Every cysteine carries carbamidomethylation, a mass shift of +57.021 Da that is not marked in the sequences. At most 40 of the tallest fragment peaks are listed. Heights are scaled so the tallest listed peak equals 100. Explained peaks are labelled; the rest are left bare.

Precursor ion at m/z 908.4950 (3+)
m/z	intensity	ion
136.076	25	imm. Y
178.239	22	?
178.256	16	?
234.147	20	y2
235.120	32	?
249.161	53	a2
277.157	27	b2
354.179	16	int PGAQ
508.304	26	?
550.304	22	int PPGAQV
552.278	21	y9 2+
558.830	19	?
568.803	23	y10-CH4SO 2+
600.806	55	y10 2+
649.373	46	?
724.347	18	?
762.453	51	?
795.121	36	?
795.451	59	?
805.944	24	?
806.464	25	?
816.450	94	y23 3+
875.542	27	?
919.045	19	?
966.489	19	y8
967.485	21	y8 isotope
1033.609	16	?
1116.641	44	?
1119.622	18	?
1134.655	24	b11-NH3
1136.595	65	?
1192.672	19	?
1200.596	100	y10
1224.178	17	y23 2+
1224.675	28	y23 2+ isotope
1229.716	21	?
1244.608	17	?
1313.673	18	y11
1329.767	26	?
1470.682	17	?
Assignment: YLPPGAQVVLLSATLPHEILEM(+15.99)TSK
How sure: very likely
Close rivals: none in contention
Modifications: oxidation on M22
Monoisotopic mass: 2722.4615 Da
Share of listed intensity explained: 47%
Bonds covered: 6 of 24
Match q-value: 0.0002
Order taken from the database: Y1-L2, P3-T14, E18-T23, S24-K25

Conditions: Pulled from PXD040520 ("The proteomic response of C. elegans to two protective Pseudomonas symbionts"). The sample derives from Caenorhabditis elegans. Conditions of this sample: material: whole body; genotype: wild type; treatment: Pseudomonas lurida MYb11; time: 12 h post L4 (young adult); medium: peptone-free medium plates. The peptides result from digestion with trypsin. Fragmentation by HCD; spectra measured on Orbitrap Fusion Lumos.